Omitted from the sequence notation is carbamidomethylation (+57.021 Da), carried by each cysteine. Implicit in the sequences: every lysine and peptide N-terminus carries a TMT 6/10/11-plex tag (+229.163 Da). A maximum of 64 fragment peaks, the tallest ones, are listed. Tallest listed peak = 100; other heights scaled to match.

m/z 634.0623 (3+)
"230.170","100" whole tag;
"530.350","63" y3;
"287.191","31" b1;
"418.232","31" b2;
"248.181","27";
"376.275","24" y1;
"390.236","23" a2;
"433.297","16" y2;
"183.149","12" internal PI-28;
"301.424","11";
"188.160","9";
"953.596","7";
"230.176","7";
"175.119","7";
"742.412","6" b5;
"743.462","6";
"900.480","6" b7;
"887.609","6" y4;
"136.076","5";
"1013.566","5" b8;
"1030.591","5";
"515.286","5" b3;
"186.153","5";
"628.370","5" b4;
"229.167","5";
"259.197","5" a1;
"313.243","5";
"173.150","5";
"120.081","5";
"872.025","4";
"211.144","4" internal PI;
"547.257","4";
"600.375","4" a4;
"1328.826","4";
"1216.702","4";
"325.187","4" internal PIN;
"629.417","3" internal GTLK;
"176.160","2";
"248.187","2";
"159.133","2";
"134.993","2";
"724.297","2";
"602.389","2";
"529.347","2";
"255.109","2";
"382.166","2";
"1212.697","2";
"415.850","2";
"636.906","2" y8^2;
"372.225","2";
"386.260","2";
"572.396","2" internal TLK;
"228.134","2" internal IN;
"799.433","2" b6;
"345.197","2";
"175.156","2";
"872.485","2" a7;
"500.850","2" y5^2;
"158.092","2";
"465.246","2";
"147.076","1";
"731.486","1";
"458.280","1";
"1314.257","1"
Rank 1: GMPINGTLKPGK - 0.99
Molecular formula: C77[13C]12H153N18[15N]3O21S
Cleavages seen: 11 of 11
Neutral mass: 1899.165 Da

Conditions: The biological material was derived from Mus musculus. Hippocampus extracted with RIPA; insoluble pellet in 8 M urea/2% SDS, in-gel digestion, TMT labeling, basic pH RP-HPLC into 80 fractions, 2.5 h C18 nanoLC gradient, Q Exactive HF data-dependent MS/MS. Sample conditions: run type: fraction series; material: hippocampus; time: 12 months of age; extract: RIPA-insoluble fraction (8 M urea, 2% SDS); tmt mix: wild type and N40K transgenic; fraction: 33. The peptides come from proteins digested with trypsin. The peptide ions were fragmented by HCD; the mass spectrometer was Q Exactive HF.